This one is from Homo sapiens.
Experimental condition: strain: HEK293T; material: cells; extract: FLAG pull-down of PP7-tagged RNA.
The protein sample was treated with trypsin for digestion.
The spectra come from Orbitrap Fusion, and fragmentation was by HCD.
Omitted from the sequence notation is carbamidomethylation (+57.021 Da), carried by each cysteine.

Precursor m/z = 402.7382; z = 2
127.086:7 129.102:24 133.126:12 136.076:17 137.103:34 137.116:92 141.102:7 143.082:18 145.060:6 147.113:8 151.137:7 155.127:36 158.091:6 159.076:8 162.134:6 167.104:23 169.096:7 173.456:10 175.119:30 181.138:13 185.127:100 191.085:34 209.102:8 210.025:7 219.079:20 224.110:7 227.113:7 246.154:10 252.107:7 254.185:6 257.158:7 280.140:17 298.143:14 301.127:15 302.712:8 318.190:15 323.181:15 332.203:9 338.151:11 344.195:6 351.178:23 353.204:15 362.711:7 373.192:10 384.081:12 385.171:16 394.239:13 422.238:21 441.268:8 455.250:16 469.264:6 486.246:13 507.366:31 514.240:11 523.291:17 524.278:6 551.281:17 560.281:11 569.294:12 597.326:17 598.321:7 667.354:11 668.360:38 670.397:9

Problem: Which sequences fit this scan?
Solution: K(+8.01)AAAHYK(+8.01)
Estimated confidence: 99%
Could also be: none

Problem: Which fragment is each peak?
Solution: 136.08 (immonium Y) | 137.12 (y1-H2O) | 155.13 (y1) | 167.10 (b4-NH3(2+)) | 318.19 (y2) | 455.25 (y3) | 597.33 (y5) | 668.36 (y6)

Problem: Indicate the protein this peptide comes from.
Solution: PHD finger protein 6 (PHF6, Q8IWS0), residues 235 to 241.

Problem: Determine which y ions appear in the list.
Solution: y1, y2, y3, y5 and y6.

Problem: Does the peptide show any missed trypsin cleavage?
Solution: No site was missed.